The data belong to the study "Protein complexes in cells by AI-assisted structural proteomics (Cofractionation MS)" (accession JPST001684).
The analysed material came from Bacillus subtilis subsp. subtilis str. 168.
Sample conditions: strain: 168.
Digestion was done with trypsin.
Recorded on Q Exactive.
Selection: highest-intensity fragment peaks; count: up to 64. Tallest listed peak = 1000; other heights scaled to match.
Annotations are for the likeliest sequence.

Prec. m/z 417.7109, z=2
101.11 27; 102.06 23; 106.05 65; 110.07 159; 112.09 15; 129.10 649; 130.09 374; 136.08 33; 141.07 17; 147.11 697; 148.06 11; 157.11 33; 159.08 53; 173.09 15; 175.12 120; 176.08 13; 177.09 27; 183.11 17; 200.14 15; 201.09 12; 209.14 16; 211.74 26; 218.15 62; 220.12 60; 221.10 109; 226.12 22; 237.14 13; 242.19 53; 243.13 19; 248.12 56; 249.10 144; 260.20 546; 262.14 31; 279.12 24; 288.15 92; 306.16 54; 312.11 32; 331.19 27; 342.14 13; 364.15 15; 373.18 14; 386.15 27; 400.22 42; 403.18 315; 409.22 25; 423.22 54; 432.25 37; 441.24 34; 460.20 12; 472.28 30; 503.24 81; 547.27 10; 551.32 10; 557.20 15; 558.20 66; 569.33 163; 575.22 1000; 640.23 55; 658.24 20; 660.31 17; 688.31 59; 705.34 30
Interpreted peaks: 575.22 -> b5, 147.11 -> y1, 129.10 -> y1-H2O, 260.20 -> y2, 130.09 -> y1-NH3, 403.18 -> b3, 288.15 -> b2, 558.20 -> b5-NH3, 688.31 -> b6, 242.19 -> y2-H2O, 432.25 -> y4, 101.11 -> imm. K, 386.15 -> b3-NH3, 660.31 -> y6-H2O, 112.09 -> imm. R-NH3, 460.20 -> b4, 547.27 -> y5
Call: RMN(deam)GDIK (confidence 98%)
Intensity explained: 68%
Bond coverage: 5 of 6
Protein match: UDP-N-acetylglucosamine 1-carboxyvinyltransferase 1 (murAA, P70965)
Protein positions: 341-347
Protein's organism: Bacillus subtilis
Neutral mass: 833.407 Da